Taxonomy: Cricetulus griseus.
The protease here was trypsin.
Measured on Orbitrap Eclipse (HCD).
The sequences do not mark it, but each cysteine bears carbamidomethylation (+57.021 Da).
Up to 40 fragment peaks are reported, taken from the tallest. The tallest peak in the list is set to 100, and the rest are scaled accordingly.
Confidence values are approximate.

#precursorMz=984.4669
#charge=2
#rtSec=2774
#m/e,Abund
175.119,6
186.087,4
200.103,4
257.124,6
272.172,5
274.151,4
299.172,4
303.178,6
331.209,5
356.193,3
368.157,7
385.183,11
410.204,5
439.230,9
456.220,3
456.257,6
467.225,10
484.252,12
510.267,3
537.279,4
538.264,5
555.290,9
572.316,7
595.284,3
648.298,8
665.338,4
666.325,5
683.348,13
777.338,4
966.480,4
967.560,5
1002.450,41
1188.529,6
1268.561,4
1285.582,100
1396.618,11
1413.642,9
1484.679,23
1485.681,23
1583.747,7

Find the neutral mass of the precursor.
Computed: 1966.919 Da. Method: (m/z − 1.00728) × 2.

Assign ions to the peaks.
{"y1": 175.119, "GQ internal": 186.087, "b3": 200.103, "b4": 257.124, "QVA internal": 299.172, "y2": 303.178, "AGQV internal": 356.193, "b5-NH3": 368.157, "b5": 385.183, "a6": 456.257, "b6-NH3": 467.225, "b6": 484.252, "b7-H2O": 537.279, "b7-NH3": 538.264, "b7": 555.290, "y5": 648.298, "b8-H2O": 665.338, "b8-NH3": 666.325, "b8": 683.348, "y6": 777.338, "b10": 966.480, "y8": 1002.450, "y9": 1188.529, "y10-NH3": 1268.561, "y10": 1285.582, "y11-NH3": 1396.618, "y11": 1413.642, "y12": 1484.679, "y12 iso1": 1485.681, "y13": 1583.747}

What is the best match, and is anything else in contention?
AGAGQVAQPWPQESEEQR
Probability correct: 99%
Other contenders: none in contention

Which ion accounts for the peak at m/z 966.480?
Peak at m/z 966.480, assigned b10: the first 10 residues (AGAGQVAQPW), charge 1+.

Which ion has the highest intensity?
You are looking at y10 at m/z 1285.582, which corresponds to the last 10 residues (PWPQESEEQR), charge 1+.

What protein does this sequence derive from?
DDRGK domain-containing protein 1 (I79_005032, G3H437), residues 43 to 60 (other genes whose proteins hold it: 1).